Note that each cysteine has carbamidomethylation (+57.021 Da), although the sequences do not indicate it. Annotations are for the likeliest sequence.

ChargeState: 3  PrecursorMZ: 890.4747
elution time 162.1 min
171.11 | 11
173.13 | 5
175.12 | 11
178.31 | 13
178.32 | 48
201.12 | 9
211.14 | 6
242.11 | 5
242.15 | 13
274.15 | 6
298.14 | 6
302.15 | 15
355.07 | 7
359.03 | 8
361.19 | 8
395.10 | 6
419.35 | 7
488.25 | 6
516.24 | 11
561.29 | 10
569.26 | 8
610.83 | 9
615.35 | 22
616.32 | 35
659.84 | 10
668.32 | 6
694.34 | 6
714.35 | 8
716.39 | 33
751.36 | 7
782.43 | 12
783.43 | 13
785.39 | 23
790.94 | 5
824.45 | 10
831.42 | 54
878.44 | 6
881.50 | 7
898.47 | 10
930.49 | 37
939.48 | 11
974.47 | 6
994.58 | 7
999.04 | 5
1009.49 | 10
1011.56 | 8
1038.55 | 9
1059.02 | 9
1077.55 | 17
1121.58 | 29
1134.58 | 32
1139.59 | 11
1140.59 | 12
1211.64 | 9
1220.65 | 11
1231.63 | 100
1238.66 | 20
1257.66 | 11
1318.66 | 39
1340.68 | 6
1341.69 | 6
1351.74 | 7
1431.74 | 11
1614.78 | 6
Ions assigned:
y1 +R 175.12
y5 615.35
y6 +T 716.39
y7 +D 831.42
y8 +V 930.49
y9 +F 1077.55
y10 +G 1134.58
y11 +P 1231.63
y11 2+ 616.32
y12 +S 1318.66
y12 2+ 659.84
y13 +I 1431.74
b2 +IG 171.11
b8 824.45
b9 +D 939.48
b10 +V 1038.55
b11 +T 1139.59
b12 +V 1238.66
b13 +I 1351.74
b7-NH3 694.34
b11-H2O 1121.58
b12-H2O 1220.65
internal LS-CO 173.13
internal LS 201.12
internal PL 211.14
internal SPG 242.11
internal PGF 302.15
internal PGFVD 516.24
internal PENID 569.26
internal PENIDV 668.32
b11 isotope 1140.59
Interpretation: IGLSPENIDVTVISPGFVDTPLTER
P(correct): 99%
Lower-ranked matches: none close
Mods: none | Molecular formula: C119H193N29O40 | Calculated mass: 2668.3960 Da | Error: +2.4 ppm | Backbone bonds with an ion: 15 of 24 | Precursor neutral mass: 2668.402 Da

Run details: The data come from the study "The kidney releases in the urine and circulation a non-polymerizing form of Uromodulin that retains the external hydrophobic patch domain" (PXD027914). The sample: organism: Homo sapiens; method: Orbitrap Fusion Lumos, trypsin digest, EThcD. Proteins were subjected to digestion with trypsin. Fragmentation = HCD.